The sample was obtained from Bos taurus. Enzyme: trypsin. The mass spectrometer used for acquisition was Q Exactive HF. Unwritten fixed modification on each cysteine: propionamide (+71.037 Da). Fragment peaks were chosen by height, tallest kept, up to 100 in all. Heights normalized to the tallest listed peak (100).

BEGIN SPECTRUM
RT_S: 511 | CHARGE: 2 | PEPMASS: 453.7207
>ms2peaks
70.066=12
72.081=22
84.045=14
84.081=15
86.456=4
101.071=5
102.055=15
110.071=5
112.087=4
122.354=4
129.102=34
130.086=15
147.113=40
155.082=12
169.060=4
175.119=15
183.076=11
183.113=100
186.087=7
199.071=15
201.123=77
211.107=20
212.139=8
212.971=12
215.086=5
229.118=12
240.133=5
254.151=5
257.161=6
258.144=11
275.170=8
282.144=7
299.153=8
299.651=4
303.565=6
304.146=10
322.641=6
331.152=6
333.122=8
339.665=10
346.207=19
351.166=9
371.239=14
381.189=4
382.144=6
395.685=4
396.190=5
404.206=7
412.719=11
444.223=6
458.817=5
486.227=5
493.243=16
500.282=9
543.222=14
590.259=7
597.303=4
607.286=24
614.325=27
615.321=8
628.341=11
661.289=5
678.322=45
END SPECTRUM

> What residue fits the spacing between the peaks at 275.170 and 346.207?
Difference 71.037, in line with alanine (A) (residue mass 71.037).

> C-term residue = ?
K, lysine.

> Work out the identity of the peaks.
147.113,y1
275.170,y2
346.207,y3
493.243,y4
607.286,y5
304.146,y5++
678.322,y6
339.665,y6++
229.118,b2
129.102,y1-H2O
130.086,y1-NH3
257.161,y2-H2O
258.144,y2-NH3
590.259,y5-NH3
614.325,y6-CH4SO
331.152,y6-NH3++
211.107,b2-H2O
282.144,b3-H2O
396.190,b4-H2O
543.222,b5-H2O
102.055,a1
201.123,a2
186.087,int AN
333.122,int ANM(ox)
72.081,Imm-V
84.045,Imm-E-H2O
84.081,Imm-K-NH3
101.071,Imm-Q

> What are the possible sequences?
1) EVANM(ox)AQK | 99%

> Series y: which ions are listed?
y1, y2, y3, y4, y5 and y6.